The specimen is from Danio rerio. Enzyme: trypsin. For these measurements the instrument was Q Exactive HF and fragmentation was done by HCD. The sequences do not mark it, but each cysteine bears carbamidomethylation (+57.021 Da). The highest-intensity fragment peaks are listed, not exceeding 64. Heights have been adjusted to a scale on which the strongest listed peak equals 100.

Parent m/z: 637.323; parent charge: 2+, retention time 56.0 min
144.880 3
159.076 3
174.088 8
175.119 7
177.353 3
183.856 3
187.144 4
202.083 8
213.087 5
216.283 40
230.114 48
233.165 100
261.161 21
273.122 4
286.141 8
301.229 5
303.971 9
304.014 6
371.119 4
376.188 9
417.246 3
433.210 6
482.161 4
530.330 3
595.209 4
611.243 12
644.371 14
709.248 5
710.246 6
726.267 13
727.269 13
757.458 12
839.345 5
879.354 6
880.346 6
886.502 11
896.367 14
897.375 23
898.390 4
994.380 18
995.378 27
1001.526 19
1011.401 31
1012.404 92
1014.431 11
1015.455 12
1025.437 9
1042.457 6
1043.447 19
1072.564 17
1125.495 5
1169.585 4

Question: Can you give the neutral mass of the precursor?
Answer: M = (m/z − 1.00728) × 2 = 1272.631 Da.

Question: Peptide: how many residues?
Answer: 11 residues long.

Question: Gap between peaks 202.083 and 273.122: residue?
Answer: The difference is 71.039, which corresponds to alanine (A), residue mass 71.037.

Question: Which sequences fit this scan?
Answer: NSADEINLIER
Match confidence: confident
Could also be: n/a

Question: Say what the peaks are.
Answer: 175.119 is y1 +R, 417.246 is y3 +IE, 530.330 is y4 +L, 644.371 is y5 +N, 757.458 is y6 +I, 886.502 is y7 +E, 1001.526 is y8 +D, 1072.564 is y9 +A, 202.083 is b2 +NS, 273.122 is b3 +A, 371.119 is b4-NH3, 174.088 is a2